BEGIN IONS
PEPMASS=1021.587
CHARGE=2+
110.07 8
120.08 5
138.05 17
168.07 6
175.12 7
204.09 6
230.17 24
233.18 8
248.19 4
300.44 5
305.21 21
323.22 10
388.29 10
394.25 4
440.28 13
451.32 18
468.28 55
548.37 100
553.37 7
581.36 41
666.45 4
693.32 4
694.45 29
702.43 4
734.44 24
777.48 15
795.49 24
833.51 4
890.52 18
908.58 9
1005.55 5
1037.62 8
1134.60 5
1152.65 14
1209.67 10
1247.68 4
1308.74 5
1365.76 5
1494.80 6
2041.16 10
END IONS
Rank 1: (+304.21)-YILTIEN(+0.98)GVGEPK(+304.21), very strong, 99%
Molecular formula: C81[13C]14H154N16[15N]4O28 | Calculated mass: 2041.1593 Da | Explained intensity: 77% | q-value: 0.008 | Protein match: Titin (TTN, Q8WZ42) | Protein positions: 28269-28281 | Protein's organism: Homo sapiens
Assigned peaks: 305.21 = whole tag; 440.28 = a1; 451.32 = y1; 468.28 = b1; 548.37 = y2; 553.37 = a2; 581.36 = b2; 666.45 = a3; 694.45 = b3; 734.44 = y4; 777.48 = b4-H2O; 795.49 = b4; 833.51 = y5; 890.52 = y6; 908.58 = b5; 1005.55 = y7; 1037.62 = b6; 1134.60 = y8; 1152.65 = b7; 1209.67 = b8; 1247.68 = y9; 1308.74 = b9; 1365.76 = b10; 1494.80 = b11

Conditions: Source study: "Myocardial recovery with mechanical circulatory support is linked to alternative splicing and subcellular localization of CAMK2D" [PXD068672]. The sample was obtained from Homo sapiens. Sample conditions: material: left ventricular myocardium. The proteins had been digested by trypsin. Which instrument? Q Exactive HF-X. Where isotope peaks gave a fragment's charge, it was converted to its singly charged m/z.